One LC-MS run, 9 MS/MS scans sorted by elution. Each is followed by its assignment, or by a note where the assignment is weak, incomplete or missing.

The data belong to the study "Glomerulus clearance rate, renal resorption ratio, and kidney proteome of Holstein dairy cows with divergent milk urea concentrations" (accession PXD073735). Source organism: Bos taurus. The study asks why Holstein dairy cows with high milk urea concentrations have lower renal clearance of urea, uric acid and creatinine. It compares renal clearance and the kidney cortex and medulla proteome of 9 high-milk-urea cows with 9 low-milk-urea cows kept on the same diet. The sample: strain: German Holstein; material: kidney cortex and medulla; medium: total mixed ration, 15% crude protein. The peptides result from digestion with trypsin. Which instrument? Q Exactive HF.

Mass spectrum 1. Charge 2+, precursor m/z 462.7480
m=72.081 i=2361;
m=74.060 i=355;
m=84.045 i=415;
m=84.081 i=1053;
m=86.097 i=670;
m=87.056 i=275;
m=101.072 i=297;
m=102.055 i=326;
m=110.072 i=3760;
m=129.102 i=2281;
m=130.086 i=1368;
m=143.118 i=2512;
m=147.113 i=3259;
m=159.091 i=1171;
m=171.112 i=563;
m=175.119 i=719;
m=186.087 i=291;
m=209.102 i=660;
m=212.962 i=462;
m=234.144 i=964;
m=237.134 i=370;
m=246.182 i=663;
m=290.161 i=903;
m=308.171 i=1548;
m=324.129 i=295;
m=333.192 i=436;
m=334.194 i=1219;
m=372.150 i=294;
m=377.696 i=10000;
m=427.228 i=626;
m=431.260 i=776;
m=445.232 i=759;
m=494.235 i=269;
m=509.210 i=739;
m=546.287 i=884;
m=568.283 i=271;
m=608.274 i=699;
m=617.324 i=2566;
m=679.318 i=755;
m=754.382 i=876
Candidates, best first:
#1 AVHADGQVK (prob. 0.99)
PTMs: none
Source protein: Programmed cell death 6-interacting protein (PDCD6IP, E1BKM4)
Ion assignments:
immonium V 72.08
immonium Q-NH3 84.05
immonium K-NH3 84.08
immonium Q 101.07
immonium H 110.07
y1-H2O 129.10
y1-NH3 130.09
a2 143.12
y1 147.11
b2 171.11
int. GQ 186.09
int. HA 209.10
int. VH 237.13
y2 246.18
b3-H2O 290.16
b3 308.17
int. HAD 324.13
int. ADGQ 372.15
y7^2+ 377.70
y8^2+ 427.23
y4 431.26
b5 494.24
y5 546.29
y6 617.32
b7 679.32
y7 754.38

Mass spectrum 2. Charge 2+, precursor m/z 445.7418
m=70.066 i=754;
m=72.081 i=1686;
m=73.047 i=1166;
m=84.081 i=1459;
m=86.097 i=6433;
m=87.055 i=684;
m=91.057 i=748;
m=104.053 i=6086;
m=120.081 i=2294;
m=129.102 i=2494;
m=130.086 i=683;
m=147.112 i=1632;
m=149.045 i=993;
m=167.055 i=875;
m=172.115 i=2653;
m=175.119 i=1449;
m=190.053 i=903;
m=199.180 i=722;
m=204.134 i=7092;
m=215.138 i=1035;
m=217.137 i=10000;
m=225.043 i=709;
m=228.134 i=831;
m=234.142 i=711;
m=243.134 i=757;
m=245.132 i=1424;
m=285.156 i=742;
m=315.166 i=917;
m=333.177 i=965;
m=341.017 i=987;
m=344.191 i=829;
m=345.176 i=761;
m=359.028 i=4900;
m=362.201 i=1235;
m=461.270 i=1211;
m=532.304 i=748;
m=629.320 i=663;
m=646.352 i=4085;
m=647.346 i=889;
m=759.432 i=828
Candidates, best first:
#1 MLNAVQSK (prob. 0.99)
PTMs: none
Source protein: Fucose-1-phosphate guanylyltransferase (FPGT, E1B9U5)
Ion assignments:
immonium V 72.08
immonium K-NH3 84.08
immonium L/I 86.10
immonium N 87.06
immonium M 104.05
y1-H2O 129.10
y1-NH3 130.09
y1 147.11
a2 217.14
int. LN 228.13
y2 234.14
b2 245.13
int. NAV 285.16
y6-NH3^2+ 315.17
y3-H2O 344.19
y3-NH3 345.18
y3 362.20
y4 461.27
y5 532.30
y6-NH3 629.32
y6 646.35
y7 759.43

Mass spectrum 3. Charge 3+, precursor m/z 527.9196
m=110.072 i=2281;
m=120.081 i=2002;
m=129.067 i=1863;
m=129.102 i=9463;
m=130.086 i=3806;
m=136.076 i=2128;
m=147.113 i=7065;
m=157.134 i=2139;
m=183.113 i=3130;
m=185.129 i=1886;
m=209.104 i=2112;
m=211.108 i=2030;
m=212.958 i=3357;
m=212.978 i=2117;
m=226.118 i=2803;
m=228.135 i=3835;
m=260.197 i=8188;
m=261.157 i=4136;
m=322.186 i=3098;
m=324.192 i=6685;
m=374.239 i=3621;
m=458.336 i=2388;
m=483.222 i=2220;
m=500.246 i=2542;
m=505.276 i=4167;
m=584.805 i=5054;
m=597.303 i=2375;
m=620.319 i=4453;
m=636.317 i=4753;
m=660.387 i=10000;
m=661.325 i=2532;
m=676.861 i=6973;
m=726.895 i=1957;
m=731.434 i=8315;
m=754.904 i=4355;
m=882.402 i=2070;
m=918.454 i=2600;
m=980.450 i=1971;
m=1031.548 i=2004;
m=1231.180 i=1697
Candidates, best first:
#1 NKEQLSDMMMLNK (prob. 0.99)
PTMs: none
Source protein: Ras GTPase-activating-like protein IQGAP1 (IQGAP1, A0A3Q1MIB0)
Ion assignments:
y1-H2O 129.10
y1-NH3 130.09
y1 147.11
b2-NH3 226.12
y2 261.16
y3 374.24
b4-NH3 483.22
b4 500.25
y4 505.28
y5 636.32
y7 882.40

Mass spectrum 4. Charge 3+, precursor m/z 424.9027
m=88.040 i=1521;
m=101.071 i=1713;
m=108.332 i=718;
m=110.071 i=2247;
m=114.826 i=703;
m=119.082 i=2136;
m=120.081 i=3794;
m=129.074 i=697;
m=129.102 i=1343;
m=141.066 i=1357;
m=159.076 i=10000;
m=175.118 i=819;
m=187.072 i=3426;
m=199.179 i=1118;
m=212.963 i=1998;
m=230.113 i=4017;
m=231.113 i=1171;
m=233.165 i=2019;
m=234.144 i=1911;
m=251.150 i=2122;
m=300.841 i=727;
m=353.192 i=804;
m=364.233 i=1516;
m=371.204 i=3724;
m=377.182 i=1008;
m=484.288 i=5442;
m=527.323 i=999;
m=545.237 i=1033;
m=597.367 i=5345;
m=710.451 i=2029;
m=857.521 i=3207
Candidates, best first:
#1 DATQFIILHSK (prob. 0.99)
PTMs: none
Source protein: Endoplasmic reticulum aminopeptidase 2 (ERAP2, A6QPT7)
Ion assignments:
a1 88.04
immonium Q 101.07
immonium H 110.07
immonium F 120.08
y1-H2O 129.10
a2 159.08
b2 187.07
int. TQ 230.11
y2 234.14
int. LH 251.15
y3-H2O 353.19
int. ILH 364.23
y3 371.20
int. TQF 377.18
y4 484.29
b5-H2O 545.24
y5 597.37
y6 710.45
y7 857.52

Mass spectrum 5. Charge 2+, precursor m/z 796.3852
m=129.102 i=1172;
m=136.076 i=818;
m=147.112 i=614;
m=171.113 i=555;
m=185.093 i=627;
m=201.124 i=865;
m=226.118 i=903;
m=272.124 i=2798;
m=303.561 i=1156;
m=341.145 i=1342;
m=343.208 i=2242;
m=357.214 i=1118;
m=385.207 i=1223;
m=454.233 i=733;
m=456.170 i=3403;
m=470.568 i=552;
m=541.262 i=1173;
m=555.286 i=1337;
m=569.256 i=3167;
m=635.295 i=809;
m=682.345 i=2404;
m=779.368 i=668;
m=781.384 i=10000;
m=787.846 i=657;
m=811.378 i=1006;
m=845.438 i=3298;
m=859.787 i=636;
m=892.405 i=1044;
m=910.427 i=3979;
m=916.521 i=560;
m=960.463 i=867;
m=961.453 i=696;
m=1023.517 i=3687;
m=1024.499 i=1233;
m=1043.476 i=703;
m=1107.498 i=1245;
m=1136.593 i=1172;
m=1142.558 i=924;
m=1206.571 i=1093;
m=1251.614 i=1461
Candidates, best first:
#1 DPQDLLEPEPDAPR (prob. 0.99)
PTMs: none
Source protein: Protein phosphatase 1F (PPM1F, E1BF95)
Ion assignments:
a2 185.09
int. PQ 226.12
b3 341.15
y3 343.21
b4 456.17
a5 541.26
y5 555.29
b5 569.26
b6 682.35
y7 781.38
b7 811.38
y8-H2O 892.41
y8 910.43
y9 1023.52
y10 1136.59
y11 1251.61
Likely co-fragmented peptide: GVDIVM[Oxidation]DPLGGSDTAK, charge 2, m/z 795.89; its peaks: y1 147.11, b3 272.12, b4 385.21, y7 635.30, y9 845.44, y10 960.46, y11 1107.50, y12 1206.57

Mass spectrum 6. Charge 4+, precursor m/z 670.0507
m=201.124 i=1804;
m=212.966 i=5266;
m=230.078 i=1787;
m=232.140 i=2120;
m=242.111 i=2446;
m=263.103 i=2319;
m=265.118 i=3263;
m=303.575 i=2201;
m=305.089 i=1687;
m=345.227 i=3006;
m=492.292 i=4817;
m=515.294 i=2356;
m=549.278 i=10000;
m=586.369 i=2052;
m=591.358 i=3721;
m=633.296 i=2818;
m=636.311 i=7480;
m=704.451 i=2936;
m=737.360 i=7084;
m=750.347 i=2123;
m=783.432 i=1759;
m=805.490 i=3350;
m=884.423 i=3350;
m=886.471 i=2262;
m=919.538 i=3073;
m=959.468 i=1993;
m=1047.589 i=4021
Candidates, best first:
#1 FDSSLEAC[Propionamide]GGDLQGPSGTFTSPNYR (prob. 0.60)
#2 none of these (prob. 0.40)
Ion assignments:
int. GGD 230.08
b2 263.10
y4 549.28
y12-H2O^2+ 633.30
y5 636.31
y6 737.36
y7 884.42

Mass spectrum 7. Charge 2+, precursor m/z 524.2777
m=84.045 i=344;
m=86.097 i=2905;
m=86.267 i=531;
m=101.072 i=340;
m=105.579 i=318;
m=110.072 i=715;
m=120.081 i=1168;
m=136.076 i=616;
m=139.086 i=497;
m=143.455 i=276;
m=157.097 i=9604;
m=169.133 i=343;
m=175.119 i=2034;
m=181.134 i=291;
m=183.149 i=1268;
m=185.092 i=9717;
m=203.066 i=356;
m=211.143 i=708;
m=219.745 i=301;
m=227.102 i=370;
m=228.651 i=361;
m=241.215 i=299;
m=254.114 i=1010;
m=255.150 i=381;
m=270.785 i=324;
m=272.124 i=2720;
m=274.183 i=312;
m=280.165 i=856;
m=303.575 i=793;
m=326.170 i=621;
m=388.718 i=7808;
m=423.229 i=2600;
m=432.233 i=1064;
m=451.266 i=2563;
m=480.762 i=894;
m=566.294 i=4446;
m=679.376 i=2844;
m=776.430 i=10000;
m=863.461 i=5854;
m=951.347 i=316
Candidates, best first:
#1 SPSPLDYLR (prob. 0.99)
PTMs: none
Source protein: Kynurenine 3-monooxygenase (KMO, A0A3Q1M294)
Ion assignments:
immonium L/I 86.10
immonium Y 136.08
a2 157.10
y1 175.12
int. PL-CO 183.15
b2 185.09
int. PL 211.14
b3-H2O 254.11
b3 272.12
int. PLD 326.17
y6^2+ 388.72
y7-H2O^2+ 423.23
y7^2+ 432.23
y3 451.27
y8^2+ 480.76
y4 566.29
y5 679.38
y6 776.43
y7 863.46

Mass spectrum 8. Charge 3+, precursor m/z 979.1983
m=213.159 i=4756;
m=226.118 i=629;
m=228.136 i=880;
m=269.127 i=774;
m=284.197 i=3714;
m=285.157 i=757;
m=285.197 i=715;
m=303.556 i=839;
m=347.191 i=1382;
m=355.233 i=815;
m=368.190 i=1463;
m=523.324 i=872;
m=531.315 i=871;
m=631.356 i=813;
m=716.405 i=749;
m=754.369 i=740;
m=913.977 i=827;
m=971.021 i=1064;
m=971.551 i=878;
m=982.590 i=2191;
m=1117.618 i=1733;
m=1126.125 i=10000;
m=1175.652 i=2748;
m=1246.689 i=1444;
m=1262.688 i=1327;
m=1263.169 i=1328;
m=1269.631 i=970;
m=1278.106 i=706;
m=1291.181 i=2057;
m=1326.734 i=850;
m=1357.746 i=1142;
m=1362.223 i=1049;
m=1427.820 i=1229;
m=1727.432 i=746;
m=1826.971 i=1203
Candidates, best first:
#1 IVAAGC[Propionamide]VPLTLGGDHTITYPILQAIAEK (prob. 0.90)
PTMs: propionamide on C6
Source protein: Guanidino acid hydrolase, mitochondrial (AGMAT, A0A3Q1N858)
Ion assignments:
b2 213.16
int. LGG 228.14
b3 284.20
y3 347.19
b4 355.23
int. PILQA 523.32
y5 531.32
y17^2+ 913.98
y9 982.59
y21-NH3^2+ 1117.62
y21^2+ 1126.13
y22^2+ 1175.65
y11 1246.69
y23^2+ 1262.69
y24^2+ 1291.18
y26^2+ 1362.22
y17 1826.97

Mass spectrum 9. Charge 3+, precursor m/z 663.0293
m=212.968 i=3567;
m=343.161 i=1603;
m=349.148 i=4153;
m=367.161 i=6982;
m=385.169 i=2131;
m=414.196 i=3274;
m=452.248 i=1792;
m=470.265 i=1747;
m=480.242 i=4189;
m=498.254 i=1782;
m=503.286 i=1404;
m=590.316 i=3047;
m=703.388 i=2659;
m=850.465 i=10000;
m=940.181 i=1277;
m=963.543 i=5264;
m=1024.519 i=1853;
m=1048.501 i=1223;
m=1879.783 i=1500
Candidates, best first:
#1 [Gln->pyro-Glu]-QATTIIADNIIFLSDQIK (prob. 0.90)
PTMs: cyclisation to pyroglutamate on the N-terminus
Source protein: Single-stranded DNA-binding protein, mitochondrial (SSBP1, Q32PB0)
Ion assignments:
int. DNI 343.16
b4-H2O 367.16
b4 385.17
int. IADN 414.20
b5-H2O 480.24
b5 498.25
y4 503.29
y5 590.32
y6 703.39
y7 850.47
y8 963.54
b10 1024.52